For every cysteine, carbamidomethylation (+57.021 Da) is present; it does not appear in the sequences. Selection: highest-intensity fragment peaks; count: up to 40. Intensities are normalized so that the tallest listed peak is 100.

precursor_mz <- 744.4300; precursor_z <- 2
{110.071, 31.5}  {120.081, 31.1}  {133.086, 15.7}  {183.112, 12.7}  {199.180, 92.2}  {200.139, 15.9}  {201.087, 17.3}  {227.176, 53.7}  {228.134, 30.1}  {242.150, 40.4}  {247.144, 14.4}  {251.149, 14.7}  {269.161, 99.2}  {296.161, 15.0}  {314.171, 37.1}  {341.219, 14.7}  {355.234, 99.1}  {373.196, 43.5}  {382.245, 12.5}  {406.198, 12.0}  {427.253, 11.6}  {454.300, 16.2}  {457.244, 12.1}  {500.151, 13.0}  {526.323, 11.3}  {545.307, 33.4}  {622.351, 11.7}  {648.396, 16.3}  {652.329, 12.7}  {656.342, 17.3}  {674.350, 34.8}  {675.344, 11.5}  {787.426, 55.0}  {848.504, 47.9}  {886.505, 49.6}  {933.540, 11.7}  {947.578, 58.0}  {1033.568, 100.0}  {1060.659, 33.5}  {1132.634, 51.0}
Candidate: ILQVFVLEYLHL picked at isotope +1
Match probability: 90%
Modifications: none
Formula: C74H115N15O17
Calculated monoisotopic mass: 1485.8595 Da
Matched intensity: 70%
Bonds covered: 9 of 11
Protein match: Glutaminyl-peptide cyclotransferase (QPCT, Q16769)
Position in protein: 350-361
Measured neutral mass: 1486.845 Da (M+1 peak)
Fragment annotation: 1033.568: y8; 269.161: y2; 355.234: b3; 199.180: a2; 787.426: y6; 227.176: b2; 1132.634: y9; 886.505: y7; 242.150: internal LQ; 674.350: y5; 545.307: y4; 110.071: imm. H; 120.081: imm. F; 228.134: internal QV; 656.342: y5-H2O; 454.300: b4; 200.139: internal QV-CO; 341.219: internal LQV; 251.149: y2-H2O; 247.144: internal VF; 382.245: y3; 406.198: internal LEY

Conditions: The sample originates from Homo sapiens. Fragmentation: HCD.